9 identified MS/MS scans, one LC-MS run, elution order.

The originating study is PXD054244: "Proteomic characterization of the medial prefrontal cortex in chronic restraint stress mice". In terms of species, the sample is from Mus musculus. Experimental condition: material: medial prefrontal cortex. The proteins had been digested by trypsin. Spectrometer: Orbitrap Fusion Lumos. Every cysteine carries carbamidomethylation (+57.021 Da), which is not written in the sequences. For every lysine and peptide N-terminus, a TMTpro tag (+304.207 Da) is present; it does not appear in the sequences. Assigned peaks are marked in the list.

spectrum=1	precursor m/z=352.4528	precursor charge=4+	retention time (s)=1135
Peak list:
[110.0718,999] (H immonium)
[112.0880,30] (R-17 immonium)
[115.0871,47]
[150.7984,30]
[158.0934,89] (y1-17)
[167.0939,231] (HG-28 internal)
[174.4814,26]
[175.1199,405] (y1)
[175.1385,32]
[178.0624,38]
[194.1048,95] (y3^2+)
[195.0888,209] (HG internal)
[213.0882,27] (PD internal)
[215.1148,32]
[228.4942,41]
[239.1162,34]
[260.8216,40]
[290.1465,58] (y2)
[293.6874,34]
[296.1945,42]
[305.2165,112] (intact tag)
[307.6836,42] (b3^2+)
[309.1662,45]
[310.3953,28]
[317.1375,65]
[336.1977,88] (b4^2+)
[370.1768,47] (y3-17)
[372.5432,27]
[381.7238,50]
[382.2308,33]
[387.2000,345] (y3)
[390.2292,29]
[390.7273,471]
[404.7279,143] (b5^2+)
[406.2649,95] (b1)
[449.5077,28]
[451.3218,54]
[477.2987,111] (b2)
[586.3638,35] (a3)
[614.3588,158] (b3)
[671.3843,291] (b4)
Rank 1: TAHGHLVPDR
P(correct): 99%
Other possibilities: none found
Molecular formula: C55[13C]7H100N18[15N]2O17; Mass error: +5.0 ppm; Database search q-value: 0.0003; Source protein: Ryanodine receptor 2 (Ryr2, E9Q401); Neutral mass: 1405.782 Da

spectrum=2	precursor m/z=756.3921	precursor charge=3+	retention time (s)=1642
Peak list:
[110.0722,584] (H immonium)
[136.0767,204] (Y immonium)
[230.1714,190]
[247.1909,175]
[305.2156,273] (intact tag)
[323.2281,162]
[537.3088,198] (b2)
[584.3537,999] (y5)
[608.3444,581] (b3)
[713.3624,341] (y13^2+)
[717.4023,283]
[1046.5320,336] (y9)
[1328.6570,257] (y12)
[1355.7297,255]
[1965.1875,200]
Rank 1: MTAHPPPGQPYSDPALQR
P(correct): 90%
Other possibilities: none found
Molecular formula: C94[13C]7H156N26[15N]2O29S; Mass error: +2.4 ppm; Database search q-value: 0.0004; Source protein: Melanoma inhibitory activity protein 2 (Mia2, Q91ZV0); Neutral mass: 2266.154 Da

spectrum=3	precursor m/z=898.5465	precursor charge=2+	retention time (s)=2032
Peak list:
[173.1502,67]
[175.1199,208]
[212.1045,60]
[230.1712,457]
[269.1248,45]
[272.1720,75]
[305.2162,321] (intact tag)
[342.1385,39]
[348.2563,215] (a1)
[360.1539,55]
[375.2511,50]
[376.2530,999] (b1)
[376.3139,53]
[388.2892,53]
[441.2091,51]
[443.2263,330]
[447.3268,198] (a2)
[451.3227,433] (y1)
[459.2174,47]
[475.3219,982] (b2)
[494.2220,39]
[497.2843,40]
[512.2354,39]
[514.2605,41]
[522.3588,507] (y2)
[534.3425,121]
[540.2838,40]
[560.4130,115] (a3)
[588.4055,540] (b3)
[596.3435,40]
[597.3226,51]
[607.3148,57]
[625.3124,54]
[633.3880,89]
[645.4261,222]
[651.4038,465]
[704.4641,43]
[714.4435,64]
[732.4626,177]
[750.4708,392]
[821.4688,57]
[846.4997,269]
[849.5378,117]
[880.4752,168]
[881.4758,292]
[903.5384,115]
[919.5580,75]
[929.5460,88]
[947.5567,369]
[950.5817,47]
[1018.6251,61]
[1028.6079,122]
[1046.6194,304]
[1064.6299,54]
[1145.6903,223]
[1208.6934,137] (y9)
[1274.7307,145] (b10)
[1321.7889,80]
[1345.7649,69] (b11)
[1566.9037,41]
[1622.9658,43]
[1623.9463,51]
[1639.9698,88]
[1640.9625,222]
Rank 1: AVLLTGEQGTAK
P(correct): 90%
Other possibilities: none found
Molecular formula: C67[13C]14H140N16[15N]4O24; Mass error: +4.7 ppm; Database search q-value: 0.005; Source protein: Dynein axonemal heavy chain 8 (Dnah8, Q91XQ0); Neutral mass: 1795.078 Da

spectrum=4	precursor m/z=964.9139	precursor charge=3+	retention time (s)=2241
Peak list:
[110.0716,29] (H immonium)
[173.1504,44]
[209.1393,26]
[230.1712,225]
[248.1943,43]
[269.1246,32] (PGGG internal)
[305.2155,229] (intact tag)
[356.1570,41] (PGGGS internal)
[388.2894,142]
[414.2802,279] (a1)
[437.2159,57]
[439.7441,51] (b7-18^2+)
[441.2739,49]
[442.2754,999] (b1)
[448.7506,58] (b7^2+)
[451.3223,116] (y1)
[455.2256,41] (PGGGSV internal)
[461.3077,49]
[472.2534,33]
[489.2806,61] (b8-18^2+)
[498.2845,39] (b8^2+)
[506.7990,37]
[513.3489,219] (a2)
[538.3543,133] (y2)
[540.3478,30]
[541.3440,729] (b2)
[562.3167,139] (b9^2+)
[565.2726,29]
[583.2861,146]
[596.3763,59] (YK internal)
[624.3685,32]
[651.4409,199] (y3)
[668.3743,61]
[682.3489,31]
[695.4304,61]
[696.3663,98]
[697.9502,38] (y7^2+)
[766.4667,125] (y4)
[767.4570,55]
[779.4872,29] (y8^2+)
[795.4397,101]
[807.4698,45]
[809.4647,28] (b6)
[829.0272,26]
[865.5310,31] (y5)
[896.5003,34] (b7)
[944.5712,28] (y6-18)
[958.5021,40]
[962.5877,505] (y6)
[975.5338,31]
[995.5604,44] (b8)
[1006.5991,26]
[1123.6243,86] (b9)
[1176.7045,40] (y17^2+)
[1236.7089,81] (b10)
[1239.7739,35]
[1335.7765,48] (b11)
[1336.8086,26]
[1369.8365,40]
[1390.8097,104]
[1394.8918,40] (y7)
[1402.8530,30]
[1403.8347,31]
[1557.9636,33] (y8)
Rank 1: HVPGGGSVQIVYKPVDLSK
P(correct): 99%
Other possibilities: none found
Molecular formula: C114[13C]21H221N27[15N]6O35; Mass error: +5.0 ppm; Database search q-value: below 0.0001; Source protein: Microtubule-associated protein tau (Mapt, P10637); Neutral mass: 2891.720 Da

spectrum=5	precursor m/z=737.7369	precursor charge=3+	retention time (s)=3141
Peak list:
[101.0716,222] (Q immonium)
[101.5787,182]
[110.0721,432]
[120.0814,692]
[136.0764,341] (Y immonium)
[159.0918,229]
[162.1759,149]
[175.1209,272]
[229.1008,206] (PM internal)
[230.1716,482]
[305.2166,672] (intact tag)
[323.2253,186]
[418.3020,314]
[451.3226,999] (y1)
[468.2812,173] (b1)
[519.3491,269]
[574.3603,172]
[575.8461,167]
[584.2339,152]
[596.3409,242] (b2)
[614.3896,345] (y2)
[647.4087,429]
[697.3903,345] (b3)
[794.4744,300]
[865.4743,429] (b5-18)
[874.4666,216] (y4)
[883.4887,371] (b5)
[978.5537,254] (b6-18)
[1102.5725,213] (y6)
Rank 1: YQTVSILPMEMYK
P(correct): 90%
Other possibilities: none found
Molecular formula: C89[13C]14H165N17[15N]4O27S2; Mass error: -4.0 ppm; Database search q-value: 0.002; Source protein: Disabled homolog 2-interacting protein (Dab2ip, Q3UHC7); Neutral mass: 2210.189 Da

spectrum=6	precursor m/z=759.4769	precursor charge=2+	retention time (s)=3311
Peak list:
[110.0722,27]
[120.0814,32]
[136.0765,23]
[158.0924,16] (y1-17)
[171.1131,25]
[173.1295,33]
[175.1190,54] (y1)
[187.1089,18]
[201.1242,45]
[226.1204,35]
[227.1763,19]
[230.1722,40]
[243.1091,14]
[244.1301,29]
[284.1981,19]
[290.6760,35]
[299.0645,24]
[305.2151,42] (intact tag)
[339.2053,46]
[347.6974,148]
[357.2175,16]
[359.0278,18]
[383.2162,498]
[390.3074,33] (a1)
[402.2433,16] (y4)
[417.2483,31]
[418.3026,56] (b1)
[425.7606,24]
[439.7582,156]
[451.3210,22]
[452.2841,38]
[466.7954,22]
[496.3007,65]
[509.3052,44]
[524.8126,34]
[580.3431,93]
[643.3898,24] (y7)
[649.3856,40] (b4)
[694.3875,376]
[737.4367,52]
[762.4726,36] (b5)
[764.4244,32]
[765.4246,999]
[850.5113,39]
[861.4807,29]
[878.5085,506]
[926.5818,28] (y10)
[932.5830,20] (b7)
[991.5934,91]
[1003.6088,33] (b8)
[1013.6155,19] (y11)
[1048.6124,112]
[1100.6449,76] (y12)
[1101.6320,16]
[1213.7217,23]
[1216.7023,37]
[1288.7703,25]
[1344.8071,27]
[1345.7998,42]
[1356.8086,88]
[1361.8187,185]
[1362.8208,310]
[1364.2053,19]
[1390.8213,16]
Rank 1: LSSGILGAIGLGR
P(correct): 90%
Other possibilities: none found
Molecular formula: C61[13C]7H121N17[15N]2O19; Mass error: +8.6 ppm; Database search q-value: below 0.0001; Source protein: Ectopic P granules protein 5 homolog (Epg5, Q80TA9); Neutral mass: 1516.939 Da

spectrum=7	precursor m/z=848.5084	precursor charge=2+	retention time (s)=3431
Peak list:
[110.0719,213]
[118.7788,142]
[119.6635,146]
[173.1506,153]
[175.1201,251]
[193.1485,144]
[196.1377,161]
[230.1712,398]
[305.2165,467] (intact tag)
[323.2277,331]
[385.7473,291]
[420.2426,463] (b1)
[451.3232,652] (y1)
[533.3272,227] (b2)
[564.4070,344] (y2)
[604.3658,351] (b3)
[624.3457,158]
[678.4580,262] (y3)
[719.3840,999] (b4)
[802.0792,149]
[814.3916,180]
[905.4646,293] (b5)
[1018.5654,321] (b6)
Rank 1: DLADWLNIK
P(correct): 90%
Other possibilities: none found
Molecular formula: C66[13C]14H128N14[15N]4O21; Mass error: +10.0 ppm; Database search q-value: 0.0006; Source protein: Activating signal cointegrator 1 complex subunit 3 (Ascc3, E9PZJ8); Neutral mass: 1695.002 Da

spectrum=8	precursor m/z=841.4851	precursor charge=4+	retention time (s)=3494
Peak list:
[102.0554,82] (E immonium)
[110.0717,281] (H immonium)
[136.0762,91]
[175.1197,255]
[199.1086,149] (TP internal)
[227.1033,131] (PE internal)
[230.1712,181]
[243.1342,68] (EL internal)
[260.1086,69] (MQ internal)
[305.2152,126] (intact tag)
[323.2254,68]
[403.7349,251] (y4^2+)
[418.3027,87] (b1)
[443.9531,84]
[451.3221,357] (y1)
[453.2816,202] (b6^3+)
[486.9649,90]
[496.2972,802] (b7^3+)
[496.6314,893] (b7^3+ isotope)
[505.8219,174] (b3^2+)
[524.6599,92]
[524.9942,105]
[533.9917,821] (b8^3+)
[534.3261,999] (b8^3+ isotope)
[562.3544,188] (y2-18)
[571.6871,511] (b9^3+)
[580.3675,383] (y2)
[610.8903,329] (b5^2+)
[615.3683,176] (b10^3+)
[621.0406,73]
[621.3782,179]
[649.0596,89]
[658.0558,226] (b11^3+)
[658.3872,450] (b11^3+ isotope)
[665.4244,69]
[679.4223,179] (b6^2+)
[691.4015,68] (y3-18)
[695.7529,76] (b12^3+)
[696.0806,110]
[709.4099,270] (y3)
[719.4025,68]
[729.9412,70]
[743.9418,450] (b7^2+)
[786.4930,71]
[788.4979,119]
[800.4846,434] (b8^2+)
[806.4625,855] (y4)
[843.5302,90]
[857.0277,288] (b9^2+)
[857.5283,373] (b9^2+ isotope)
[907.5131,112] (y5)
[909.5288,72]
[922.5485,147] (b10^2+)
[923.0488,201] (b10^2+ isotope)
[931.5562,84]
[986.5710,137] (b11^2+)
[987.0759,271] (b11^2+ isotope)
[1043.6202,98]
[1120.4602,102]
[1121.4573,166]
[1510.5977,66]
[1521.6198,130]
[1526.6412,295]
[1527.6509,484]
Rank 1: ICKPLHELIMQLLEETPEEK
P(correct): 99%
Other possibilities: none found
Molecular formula: C132[13C]21H255N29[15N]6O43S2; Mass error: +9.0 ppm; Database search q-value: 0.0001; Source protein: Platelet-activating factor acetylhydrolase IB subunit alpha2 (Pafah1b2, Q61206); Neutral mass: 3361.911 Da

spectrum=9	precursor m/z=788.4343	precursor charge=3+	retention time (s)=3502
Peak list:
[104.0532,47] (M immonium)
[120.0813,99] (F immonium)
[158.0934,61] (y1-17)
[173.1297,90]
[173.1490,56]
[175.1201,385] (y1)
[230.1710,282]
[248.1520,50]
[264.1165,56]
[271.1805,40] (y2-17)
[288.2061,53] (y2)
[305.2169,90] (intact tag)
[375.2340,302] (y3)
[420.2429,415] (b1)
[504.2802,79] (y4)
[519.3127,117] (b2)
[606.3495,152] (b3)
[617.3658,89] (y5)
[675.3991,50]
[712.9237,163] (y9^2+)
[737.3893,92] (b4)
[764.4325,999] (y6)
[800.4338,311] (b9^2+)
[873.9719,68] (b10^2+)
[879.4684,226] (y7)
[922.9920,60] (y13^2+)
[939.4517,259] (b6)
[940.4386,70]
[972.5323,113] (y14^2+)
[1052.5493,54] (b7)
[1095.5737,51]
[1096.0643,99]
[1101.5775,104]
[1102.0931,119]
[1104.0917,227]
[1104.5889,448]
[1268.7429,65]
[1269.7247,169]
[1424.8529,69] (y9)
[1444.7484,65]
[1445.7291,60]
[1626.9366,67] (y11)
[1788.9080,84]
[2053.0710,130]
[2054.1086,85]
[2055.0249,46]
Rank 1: DVSMSDLKDFLESIR
P(correct): 99%
Other possibilities: none found
Molecular formula: C91[13C]14H173N21[15N]4O33S; Mass error: +4.7 ppm; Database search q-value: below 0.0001; Source protein: Exocyst complex component 6B (Exoc6b, A6H5Z3); Neutral mass: 2362.281 Da